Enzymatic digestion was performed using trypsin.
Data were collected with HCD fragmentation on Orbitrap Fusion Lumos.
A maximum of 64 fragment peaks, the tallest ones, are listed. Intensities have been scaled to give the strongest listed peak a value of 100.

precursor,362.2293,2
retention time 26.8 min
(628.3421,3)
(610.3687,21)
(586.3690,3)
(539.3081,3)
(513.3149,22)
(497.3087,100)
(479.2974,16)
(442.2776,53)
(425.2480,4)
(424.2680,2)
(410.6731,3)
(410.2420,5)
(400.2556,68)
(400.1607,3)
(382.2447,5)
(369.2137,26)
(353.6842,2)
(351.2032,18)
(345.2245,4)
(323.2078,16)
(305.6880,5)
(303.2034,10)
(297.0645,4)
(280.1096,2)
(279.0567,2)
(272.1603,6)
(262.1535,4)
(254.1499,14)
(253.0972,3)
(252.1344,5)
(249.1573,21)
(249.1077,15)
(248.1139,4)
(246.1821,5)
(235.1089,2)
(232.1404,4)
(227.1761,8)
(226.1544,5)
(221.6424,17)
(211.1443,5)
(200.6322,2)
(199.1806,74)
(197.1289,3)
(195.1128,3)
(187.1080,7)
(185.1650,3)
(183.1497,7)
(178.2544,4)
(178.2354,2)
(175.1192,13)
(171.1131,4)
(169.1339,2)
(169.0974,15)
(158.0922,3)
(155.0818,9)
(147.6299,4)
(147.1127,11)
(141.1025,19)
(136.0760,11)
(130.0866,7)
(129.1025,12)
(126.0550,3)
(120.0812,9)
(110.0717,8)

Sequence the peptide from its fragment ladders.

Taking the precursor at m/z 362.2293 with its charge of 2+, we get a neutral mass of 722.444 Da.

y series, read from the C-terminus, starting from water plus a proton (19.018):
y1 175.1192: +156.1014 = R
y2 232.1404: +57.0212 = G
y3 345.2245: +113.0841 = L/I
y4 442.2776: +97.0531 = P
y5 513.3149: +71.0373 = A
y6 610.3687: +97.0538 = P
Step from the last y ion to MH+: 113.08 = L/I

The sequence assigned to this spectrum is IPAPLGR, and its computed mass is 722.444 Da. These steps cannot tell L from I.

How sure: 0.99
Matched peaks:
* 175.1192 = y_1+
* 232.1404 = y_2+
* 345.2245 = y_3+
* 442.2776 = y_4+
* 221.6424 = y_4++
* 513.3149 = y_5+
* 610.3687 = y_6+
* 305.6880 = y_6++
* 211.1443 = b_2+
* 158.0922 = y_1-NH3+
* 424.2680 = y_4-H2O+
* 425.2480 = y_4-NH3+
* 183.1497 = a_2+